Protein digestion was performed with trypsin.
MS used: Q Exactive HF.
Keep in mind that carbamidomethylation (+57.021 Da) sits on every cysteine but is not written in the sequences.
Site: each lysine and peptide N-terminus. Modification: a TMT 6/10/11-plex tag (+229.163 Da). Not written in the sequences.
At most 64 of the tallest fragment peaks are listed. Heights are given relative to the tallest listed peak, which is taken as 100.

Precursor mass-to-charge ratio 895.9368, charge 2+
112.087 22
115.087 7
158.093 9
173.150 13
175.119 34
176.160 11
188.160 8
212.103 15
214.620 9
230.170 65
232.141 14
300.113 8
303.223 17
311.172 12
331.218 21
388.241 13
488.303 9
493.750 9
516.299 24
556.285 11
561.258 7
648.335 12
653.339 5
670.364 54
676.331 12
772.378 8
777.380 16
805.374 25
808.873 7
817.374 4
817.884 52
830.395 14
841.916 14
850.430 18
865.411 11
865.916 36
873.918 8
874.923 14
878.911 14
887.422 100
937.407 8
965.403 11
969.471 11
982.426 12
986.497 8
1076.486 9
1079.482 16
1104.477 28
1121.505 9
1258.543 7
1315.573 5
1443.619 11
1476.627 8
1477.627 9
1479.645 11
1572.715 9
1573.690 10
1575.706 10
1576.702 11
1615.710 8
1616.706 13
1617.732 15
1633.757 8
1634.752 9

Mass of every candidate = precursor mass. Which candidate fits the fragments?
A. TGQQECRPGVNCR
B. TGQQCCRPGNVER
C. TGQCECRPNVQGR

Option: C; peptide: TGQCECRPNVQGR. The b and y ion matches total 5 for A, 5 for B and 14 for C.

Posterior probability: 99%
Matched peaks: {"immonium R-NH3": 112.09, "y_1-NH3": 158.09, "y_1": 175.12, "int PN": 212.10, "whole tag": 230.17, "y_2": 232.14, "a_1": 303.22, "int PNV": 311.17, "b_1": 331.22, "b_2": 388.24, "a_3": 488.30, "y_8^2": 493.75, "b_3": 516.30, "y_5-NH3": 556.29, "b_7^2": 561.26, "a_4": 648.34, "y_6-NH3": 653.34, "y_6": 670.36, "b_4": 676.33, "a_5": 777.38, "b_5": 805.37, "b_12^2": 808.87, "parent-NH3^2": 887.42, "a_6": 937.41, "b_6": 965.40, "y_8-NH3": 969.47, "y_8": 986.50, "b_7-NH3": 1104.48, "b_7": 1121.51, "y_10-NH3": 1258.54, "b_9-NH3": 1315.57, "y_12-NH3": 1443.62}